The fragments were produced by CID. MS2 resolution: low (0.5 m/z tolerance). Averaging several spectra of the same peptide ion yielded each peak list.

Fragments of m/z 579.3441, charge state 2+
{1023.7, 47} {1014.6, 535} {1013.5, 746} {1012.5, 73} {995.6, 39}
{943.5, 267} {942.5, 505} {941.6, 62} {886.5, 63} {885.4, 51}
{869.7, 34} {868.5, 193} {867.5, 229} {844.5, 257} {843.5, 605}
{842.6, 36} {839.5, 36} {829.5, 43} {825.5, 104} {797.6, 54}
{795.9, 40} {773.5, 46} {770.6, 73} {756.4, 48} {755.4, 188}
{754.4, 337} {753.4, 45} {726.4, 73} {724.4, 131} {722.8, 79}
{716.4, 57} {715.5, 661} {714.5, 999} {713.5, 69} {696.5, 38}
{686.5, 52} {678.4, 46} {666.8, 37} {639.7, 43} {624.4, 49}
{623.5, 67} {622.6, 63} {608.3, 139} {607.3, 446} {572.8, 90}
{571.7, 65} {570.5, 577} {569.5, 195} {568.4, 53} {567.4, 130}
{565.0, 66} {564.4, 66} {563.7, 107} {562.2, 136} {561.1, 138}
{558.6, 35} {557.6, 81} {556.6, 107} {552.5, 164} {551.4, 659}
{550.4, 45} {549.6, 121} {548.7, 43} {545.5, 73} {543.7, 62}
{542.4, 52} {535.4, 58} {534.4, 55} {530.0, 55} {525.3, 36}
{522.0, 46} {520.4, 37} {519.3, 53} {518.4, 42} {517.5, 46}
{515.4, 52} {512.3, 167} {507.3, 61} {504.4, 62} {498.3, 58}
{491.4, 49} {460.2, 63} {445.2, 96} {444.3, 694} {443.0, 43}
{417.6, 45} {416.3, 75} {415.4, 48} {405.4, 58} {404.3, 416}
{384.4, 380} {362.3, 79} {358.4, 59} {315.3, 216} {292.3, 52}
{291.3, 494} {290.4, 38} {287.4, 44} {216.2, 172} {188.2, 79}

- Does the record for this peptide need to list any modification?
  Yes, this peptide has an iTRAQ 4-plex tag on the N-terminus and an iTRAQ 4-plex tag on K7.

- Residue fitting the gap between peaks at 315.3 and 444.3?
  The gap is 129.0, which matches glutamate (E), residue mass 129.0.

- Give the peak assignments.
  291.3: y1
404.3: y2
551.4: y3
714.5: y4
843.5: y5
942.5: y6
216.2: b1
315.3: b2
444.3: b3
607.3: b4
754.4: b5
867.5: b6
534.4: y3-NH3
825.5: y5-H2O
188.2: a1
416.3: a3
570.5: precursor-H2O++
405.4: y2 isotope
445.2: b3 isotope
552.5: y3 isotope
608.3: b4 isotope
755.4: b5 isotope
844.5: y5 isotope
943.5: y6 isotope

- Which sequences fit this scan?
  (itraq4)-AVEYFLK(itraq4)
Match probability: 99%
Alternatives: none in contention